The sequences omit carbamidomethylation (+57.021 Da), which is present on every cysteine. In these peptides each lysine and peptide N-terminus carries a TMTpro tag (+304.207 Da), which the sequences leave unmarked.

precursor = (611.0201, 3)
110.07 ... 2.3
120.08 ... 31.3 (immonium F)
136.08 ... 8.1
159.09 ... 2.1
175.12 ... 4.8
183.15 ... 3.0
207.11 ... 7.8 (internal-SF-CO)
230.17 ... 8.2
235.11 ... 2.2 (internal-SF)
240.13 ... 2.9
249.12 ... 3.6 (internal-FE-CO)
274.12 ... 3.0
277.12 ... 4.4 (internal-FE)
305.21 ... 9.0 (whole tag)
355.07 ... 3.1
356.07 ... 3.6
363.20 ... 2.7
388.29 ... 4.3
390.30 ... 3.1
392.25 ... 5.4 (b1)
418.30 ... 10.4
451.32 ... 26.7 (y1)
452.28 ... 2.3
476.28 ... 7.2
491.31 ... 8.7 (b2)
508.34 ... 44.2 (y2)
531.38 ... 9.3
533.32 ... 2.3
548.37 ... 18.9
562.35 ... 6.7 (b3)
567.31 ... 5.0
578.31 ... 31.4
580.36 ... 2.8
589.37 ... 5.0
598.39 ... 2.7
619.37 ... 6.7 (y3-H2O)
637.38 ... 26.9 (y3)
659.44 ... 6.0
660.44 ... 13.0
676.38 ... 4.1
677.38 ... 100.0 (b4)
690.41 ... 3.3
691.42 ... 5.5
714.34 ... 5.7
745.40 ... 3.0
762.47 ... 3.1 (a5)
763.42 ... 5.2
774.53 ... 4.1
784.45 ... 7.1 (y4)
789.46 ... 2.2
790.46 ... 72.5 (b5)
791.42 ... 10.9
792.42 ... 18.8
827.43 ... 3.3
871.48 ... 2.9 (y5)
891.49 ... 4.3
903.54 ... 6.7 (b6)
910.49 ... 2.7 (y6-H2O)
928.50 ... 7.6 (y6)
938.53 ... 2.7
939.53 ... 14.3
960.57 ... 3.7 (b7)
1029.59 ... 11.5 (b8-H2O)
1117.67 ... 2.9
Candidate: SVADLLGSFEGK (secure)
Calculated monoisotopic mass: 1830.0384 Da; Precursor mass error: +0.0 ppm; Matched intensity: 61%; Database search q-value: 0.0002; Observed mass: 1830.038 Da
Apparently also in the isolation window: GTDVNVFTTILTSR [z=3] - y1 175.12, y3 363.20, y4 476.28, b3 578.31, y5 589.37, y6 690.41, b5 791.42, y8 938.53

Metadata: The specimen is from Mus musculus. Sample details: material: chondrocytes; extract: total protein (unenriched); fraction: 02. Protease: trypsin. The experiment used Orbitrap Fusion Lumos as its mass spectrometer.